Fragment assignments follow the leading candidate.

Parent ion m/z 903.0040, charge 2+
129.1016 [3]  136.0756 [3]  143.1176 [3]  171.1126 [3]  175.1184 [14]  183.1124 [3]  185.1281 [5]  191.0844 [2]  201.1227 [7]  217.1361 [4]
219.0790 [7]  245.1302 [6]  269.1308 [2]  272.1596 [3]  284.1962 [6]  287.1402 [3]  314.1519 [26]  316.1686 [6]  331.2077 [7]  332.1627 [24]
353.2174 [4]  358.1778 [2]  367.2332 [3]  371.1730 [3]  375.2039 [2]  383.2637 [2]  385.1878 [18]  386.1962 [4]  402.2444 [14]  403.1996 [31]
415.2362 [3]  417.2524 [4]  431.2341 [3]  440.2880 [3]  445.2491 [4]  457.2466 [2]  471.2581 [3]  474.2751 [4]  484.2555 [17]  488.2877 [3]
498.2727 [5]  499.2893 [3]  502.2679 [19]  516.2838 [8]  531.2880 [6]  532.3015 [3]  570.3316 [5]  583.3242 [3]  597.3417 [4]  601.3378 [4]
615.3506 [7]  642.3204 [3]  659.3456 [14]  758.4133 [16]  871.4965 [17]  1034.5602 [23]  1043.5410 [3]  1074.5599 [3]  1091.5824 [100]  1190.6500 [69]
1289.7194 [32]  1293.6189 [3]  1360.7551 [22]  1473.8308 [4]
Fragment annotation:
- y1+, 175.1184
- y3+, 331.2077
- y4+, 402.2444
- y5+, 531.2880
- y6+, 659.3456
- y7+, 758.4133
- y8+, 871.4965
- y9+, 1034.5602
- y10+, 1091.5824
- y11+, 1190.6500
- y12+, 1289.7194
- y13+, 1360.7551
- y14+, 1473.8308
- b2+, 201.1227
- b3+, 332.1627
- b4+, 445.2491
- b5+, 516.2838
- b6+, 615.3506
- y6-NH3+, 642.3204
- y10-NH3+, 1074.5599
- b2-H2O+, 183.1124
- b3-H2O+, 314.1519
- b5-H2O+, 498.2727
- b6-H2O+, 597.3417
- a4+, 417.2524
- a5+, 488.2877
- internal AV-CO, 143.1176
- internal AV, 171.1126
- internal LA, 185.1281
- internal SM-CO, 191.0844
- internal ML-CO, 217.1361
- internal SM, 219.0790
- internal ML, 245.1302
- internal LAV, 284.1962
- internal MLA, 316.1686
- internal LAVV, 383.2637
- internal SMLA, 403.1996
- internal MLAV, 415.2362
- imm(Y), 136.0756
Peptide matches:
1) ISMLAVVGYLVQEAGVR	very high, 99%
Mods: none; Formula: C81H137N21O23S; Error: +1.0 ppm; Intensity explained: 81%; Cleavages seen: 14 of 16; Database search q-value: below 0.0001; Stretches of unproven order: I1-S2, G15-V16

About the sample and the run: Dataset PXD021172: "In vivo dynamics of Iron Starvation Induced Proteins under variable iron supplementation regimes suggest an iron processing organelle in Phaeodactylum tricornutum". The biological source of the sample is Phaeodactylum tricornutum. The sample: material: cells. The proteins were cleaved with trypsin. Tandem mass spectra were obtained on Q Exactive Plus.